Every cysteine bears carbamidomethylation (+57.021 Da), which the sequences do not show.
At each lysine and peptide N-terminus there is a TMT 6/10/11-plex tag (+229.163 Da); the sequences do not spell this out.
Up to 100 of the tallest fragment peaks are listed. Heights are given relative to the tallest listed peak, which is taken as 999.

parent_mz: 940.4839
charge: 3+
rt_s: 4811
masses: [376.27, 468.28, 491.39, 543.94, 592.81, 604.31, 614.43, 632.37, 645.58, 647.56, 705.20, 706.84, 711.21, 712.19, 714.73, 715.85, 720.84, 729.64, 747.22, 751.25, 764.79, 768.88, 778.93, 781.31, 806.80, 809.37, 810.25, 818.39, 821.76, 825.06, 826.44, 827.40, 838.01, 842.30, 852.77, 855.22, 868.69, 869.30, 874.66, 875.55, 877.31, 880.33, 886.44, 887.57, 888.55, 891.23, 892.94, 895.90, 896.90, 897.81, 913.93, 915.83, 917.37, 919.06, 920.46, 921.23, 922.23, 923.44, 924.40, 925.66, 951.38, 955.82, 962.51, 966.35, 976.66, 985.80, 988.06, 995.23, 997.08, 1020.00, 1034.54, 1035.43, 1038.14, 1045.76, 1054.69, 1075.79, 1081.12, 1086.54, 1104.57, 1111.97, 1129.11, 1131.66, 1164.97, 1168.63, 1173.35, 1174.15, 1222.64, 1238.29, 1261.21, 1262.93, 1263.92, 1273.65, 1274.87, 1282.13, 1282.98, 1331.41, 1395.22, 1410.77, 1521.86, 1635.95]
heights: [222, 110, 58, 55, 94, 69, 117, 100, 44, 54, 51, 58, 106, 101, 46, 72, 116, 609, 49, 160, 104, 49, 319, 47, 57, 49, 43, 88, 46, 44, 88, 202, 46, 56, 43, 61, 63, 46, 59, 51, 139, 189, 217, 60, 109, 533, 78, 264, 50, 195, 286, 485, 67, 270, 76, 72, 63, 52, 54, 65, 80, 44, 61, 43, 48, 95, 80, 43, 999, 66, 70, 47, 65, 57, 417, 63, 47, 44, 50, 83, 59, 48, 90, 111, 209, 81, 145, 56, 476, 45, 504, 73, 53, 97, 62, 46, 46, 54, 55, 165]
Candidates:
  SS(+79.97)LDDKPQFPGASAEFIDK	more likely than not, 65%
  S(+79.97)SLDDKPQFPGASAEFIDK	less likely, 30%
Precursor neutral mass: 2818.430 Da
Assigned peaks for the first candidate: 376.27 -> y1, 491.39 -> y2, 604.31 -> y3, 751.25 -> y4, 880.33 -> y5, 1263.92 -> y10, 632.37 -> y10^2, 1410.77 -> y11, 1635.95 -> y13, 997.08 -> y14^2, 1054.69 -> y15^2, 1111.97 -> y16^2, 1168.63 -> y17^2, 778.93 -> b9^2, 891.23 -> b12^2, 1164.97 -> b17^2, 1222.64 -> b18^2, 614.43 -> b4-H3PO4, 1086.54 -> b6-H3PO4, 543.94 -> b6-H3PO4^2, 886.44 -> b13-H3PO4^2, 592.81 -> b6^2 or b7-H3PO4^2, 729.64 -> b9-H3PO4^2 or b5-H3PO4, 818.39 -> y13^2 or b10-H2O^2, 827.40 -> b5 or b10^2

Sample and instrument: The sample was taken from Homo sapiens. Experimental condition: strain: HEK293T; material: cells; extract: phosphopeptide enrichment (Fe-NTA); fraction: 6. The protease used was trypsin. Fragmentation was carried out by CID, with Orbitrap Fusion Lumos as the instrument. MS2 resolution: low (0.5 m/z tolerance).